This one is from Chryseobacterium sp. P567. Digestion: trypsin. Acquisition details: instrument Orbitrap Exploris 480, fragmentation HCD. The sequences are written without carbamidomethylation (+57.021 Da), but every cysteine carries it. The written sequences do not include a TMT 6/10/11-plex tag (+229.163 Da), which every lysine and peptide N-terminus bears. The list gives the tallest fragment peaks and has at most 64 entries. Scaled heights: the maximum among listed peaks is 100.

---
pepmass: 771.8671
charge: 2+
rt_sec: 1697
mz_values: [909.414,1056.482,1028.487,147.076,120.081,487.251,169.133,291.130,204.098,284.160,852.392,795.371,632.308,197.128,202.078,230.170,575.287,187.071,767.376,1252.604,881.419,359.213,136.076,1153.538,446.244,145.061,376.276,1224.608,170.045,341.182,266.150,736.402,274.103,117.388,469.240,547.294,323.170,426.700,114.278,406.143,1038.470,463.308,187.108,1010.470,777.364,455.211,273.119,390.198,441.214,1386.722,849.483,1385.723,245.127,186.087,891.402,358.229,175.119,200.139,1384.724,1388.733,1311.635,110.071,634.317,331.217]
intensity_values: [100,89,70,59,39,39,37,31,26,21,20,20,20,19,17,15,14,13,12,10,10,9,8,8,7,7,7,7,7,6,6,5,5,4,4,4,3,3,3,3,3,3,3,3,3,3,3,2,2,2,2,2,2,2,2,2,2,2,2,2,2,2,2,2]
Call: ESEGYGGFPVSGQ (prob. 0.99)
Molecular formula: C65[13C]4H100N15[15N]O24; Theoretical neutral mass: 1541.7201 Da; Error: -0.3 ppm; Backbone bonds with an ion: 12 of 12; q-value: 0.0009; Observed mass: 1541.720 Da; Cleavage: one end was not made by the enzyme; Residues the ladder does not order: none
Assignments:
- y1 +Q, 147.076
- y2 +G, 204.098
- y3 +S, 291.130
- y4 +V, 390.198
- y5 +P, 487.251
- y6 +F, 634.317
- b1 +E, 359.213
- b2 +S, 446.244
- b3 +E, 575.287
- b4 +G, 632.308
- b5 +Y, 795.371
- b6 +G, 852.392
- b7 +G, 909.414
- b8 +F, 1056.482
- b9 +P, 1153.538
- b10 +V, 1252.604
- y2-H2O, 186.087
- y2-NH3, 187.071
- y3-H2O, 273.119
- y3-NH3, 274.103
- y5-H2O, 469.240
- b5-H2O, 777.364
- b7-H2O, 891.402
- b8-H2O, 1038.470
- a1, 331.217
- a3, 547.294
- a5, 767.376
- a7, 881.419
- a8, 1028.487
- a10, 1224.608
- SG internal, 145.061
- PV-CO internal, 169.133
- VS internal, 187.108
- PV internal, 197.128
- FP internal, 245.127
- PVS-H2O internal, 266.150
- PVS internal, 284.160
- PVSG internal, 341.182
- Imm-F, 120.081
- Imm-Y, 136.076
- whole tag, 230.170